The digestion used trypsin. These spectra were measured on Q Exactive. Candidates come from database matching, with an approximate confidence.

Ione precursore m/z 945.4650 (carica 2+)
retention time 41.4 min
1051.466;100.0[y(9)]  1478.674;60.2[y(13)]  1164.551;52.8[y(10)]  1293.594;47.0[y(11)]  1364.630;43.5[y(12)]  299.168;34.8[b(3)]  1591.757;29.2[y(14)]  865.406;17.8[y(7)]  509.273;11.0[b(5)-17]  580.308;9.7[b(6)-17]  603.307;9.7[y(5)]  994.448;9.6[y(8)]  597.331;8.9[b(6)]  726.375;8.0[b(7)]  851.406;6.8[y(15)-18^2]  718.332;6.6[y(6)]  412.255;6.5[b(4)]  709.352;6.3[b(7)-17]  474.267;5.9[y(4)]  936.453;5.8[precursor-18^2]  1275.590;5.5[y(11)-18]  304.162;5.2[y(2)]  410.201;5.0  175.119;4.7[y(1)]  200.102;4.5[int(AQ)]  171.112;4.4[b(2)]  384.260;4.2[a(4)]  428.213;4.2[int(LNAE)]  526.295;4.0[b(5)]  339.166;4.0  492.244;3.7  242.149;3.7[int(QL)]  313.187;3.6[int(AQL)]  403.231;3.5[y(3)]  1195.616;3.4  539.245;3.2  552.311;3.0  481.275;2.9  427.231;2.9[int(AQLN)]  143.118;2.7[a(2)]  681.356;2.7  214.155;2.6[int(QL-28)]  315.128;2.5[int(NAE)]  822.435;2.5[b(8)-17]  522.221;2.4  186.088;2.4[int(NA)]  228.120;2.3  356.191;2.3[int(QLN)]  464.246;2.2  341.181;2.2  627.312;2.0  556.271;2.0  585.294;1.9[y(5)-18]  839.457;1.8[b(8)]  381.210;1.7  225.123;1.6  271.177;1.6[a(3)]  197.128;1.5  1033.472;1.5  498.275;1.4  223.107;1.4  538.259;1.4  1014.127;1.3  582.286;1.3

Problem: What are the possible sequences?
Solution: {"VAQLNAEIGEFDEAVER": "99%"}

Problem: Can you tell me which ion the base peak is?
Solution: Identity of m/z 1051.466: y(9) - the last 9 residues (GEFDEAVER), charge 1+.